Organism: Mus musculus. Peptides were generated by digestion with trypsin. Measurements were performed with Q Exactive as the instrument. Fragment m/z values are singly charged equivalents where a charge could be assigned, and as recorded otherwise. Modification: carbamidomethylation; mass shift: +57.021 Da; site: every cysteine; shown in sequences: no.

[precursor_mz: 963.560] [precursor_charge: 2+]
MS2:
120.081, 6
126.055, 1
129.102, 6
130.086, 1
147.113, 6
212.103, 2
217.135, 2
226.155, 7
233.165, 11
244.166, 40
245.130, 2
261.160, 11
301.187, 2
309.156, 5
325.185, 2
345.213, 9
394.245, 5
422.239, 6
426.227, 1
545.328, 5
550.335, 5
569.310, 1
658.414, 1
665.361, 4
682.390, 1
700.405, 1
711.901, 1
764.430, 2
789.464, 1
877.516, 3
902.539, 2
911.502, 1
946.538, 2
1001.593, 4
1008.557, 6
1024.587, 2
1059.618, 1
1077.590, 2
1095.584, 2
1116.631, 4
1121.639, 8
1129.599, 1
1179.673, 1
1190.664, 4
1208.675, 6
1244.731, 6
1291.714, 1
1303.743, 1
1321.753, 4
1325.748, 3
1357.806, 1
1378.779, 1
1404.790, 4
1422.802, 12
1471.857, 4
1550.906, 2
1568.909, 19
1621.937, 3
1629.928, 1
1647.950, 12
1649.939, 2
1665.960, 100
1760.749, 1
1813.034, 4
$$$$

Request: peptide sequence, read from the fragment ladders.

In neutral form, the 2+ precursor at m/z 963.560 has a mass of 1925.105 Da.

Series: y; read from: C-terminus; start: water plus a proton (19.018):
y1 147.113: +128.095 = K
y2 244.166: +97.053 = P
y3 345.213: +101.047 = T
y5 545.328: +200.115 = tentatively L/I + S, or T + V, order unknown
y6 658.414: +113.086 = L/I
y8 902.539: +244.125 = tentatively F + P, or L/I + M, order unknown
y10 1116.631: +214.092 = tentatively D + V, order unknown
y11 1244.731: +128.100 = K
y12 1357.806: +113.075 = L/I
y13 1471.857: +114.051 = N
y14 1568.909: +97.052 = P
y15 1665.960: +97.051 = P
y16 1813.034: +147.074 = F
MH+ - last y ion: 113.08 = L/I

The b series is read from the N-terminus and starts from a proton (1.007):
b2 261.160: +260.153 = tentatively F + L/I, order unknown
b(n) 569.310: +308.150 = an unassigned stretch
b(n) 682.390: +113.080 = L/I
b(n) 1024.587: +342.197 = tentatively R + W, order unknown

The steps fix LFPPNLK(214.092 Da)(244.125 Da)L(200.115 Da)TPK, where a mass stands for residues that they leave open. L = Leu or Ile.

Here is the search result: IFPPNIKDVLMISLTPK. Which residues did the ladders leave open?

- DV: calculated 214.095, observed 214.092
- LM: calculated 244.125, observed 244.125
- SL: calculated 200.116, observed 200.115
The peptide's calculated mass is 1925.106 Da.

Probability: 0.99
Assigned peaks:
ion	m/z
y1	147.113
y2	244.166
y3	345.213
y5	545.328
y6	658.414
y8	902.539
y10	1116.631
y11	1244.731
y12	1357.806
y13	1471.857
y14	1568.909
y15	1665.960
y16	1813.034
b2	261.160
b5	569.310
b6	682.390
b9	1024.587
y1-H2O	129.102
y1-NH3	130.086
y2-H2O	226.155
y14-H2O	1550.906
y15-H2O	1647.950
b6-NH3	665.361
a2	233.165
PN internal	212.103
FP-CO internal	217.135
FP internal	245.130
PPN internal	309.156
PNI internal	325.185
PPNI internal	422.239
PPNIK internal	550.335
immonium F	120.081